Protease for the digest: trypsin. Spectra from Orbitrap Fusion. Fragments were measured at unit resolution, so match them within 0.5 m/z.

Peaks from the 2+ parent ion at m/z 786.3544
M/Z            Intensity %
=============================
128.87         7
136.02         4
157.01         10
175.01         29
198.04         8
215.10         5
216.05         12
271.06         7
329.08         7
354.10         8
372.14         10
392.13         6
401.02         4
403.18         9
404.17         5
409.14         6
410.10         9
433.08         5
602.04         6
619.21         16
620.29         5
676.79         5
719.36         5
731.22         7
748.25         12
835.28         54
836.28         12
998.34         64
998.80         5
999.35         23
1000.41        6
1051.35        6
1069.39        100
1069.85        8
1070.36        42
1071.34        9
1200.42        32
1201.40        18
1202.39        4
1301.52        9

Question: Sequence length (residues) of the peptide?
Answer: It contains 14 residues.

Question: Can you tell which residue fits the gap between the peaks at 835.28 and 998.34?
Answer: The observed gap, 163.06, agrees with the residue mass of tyrosine (Y), 163.06.

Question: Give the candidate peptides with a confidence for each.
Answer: GVNTMAYSESEIDR (confidence 0.99)

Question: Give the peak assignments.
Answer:
1069.39,y9+
998.34,y8+
835.28,y7+
1200.42,y10+
175.01,y1+
1201.40,y10+ isotope
619.21,y5+
748.25,y6+
836.28,y7+ isotope
157.01,b2+
372.14,b4+
403.18,y3+
1301.52,y11+
354.10,b4-H2O+
128.87,a2+
271.06,b3+
731.22,y6-NH3+
409.14,y7-H2O++
1051.35,y9-H2O+
719.36,b7-H2O+
620.29,y5+ isotope
136.02,immonium Y

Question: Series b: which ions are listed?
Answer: b2, b3 and b4.

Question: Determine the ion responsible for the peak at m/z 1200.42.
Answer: The m/z 1200.42 peak is y10+, meaning the last 10 residues (MAYSESEIDR), charge 1+.

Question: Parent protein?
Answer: 3-isopropylmalate dehydrogenase (leuB, Q10WI3), residues 159 to 172.